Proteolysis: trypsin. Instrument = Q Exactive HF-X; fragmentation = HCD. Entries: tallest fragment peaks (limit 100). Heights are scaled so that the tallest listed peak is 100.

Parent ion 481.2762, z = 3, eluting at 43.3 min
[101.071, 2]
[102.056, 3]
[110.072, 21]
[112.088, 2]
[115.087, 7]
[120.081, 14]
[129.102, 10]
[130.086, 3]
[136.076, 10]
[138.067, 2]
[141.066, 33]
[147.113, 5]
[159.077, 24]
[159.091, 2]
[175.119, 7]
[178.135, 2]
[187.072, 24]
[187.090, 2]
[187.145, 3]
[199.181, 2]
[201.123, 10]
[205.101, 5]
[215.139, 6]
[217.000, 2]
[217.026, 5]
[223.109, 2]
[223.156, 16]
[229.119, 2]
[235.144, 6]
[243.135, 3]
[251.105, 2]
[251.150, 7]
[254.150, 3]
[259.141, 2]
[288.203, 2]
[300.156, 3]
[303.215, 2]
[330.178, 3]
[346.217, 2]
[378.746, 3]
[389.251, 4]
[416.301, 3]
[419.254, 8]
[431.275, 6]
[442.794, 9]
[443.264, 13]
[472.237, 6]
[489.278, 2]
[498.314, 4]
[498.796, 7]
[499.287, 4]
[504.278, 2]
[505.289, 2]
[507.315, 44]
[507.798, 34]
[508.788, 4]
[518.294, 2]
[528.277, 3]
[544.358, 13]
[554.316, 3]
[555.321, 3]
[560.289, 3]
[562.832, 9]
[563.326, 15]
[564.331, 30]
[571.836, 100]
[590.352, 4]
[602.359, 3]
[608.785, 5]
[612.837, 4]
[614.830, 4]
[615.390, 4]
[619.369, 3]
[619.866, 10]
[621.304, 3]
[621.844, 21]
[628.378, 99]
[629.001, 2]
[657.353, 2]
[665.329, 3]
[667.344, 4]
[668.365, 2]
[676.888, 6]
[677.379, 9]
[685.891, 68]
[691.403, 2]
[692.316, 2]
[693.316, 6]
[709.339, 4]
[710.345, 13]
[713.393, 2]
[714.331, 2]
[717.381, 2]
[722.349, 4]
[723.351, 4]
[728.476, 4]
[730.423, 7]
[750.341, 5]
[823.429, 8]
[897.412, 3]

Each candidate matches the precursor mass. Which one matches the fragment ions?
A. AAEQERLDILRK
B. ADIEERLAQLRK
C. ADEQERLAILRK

Option B, ADIEERLAQLRK.

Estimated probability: 99%
Peak assignments: {"571.836": "y9++", "628.378": "y10++", "685.891": "y11++", "507.315": "y8++", "187.072": "b2", "159.077": "a2", "563.326": "y9-NH3++", "544.358": "y4", "129.102": "y1-H2O", "201.123": "int DI-CO", "619.866": "y10-NH3++", "677.379": "y11-NH3++", "442.794": "y7++", "562.832": "y9-H2O++", "419.254": "y10+++", "498.796": "y8-NH3++", "676.888": "y11-H2O++", "215.139": "int IE-CO", "147.113": "y1", "615.390": "y5", "728.476": "y6", "498.314": "y8-H2O++", "130.086": "y1-NH3", "300.156": "b3", "243.135": "int IE", "102.056": "E immonium", "416.301": "y3", "528.277": "int IEER", "619.369": "y10-H2O++", "101.071": "Q immonium", "229.119": "int DI", "112.088": "R-NH3 immonium", "303.215": "y2"}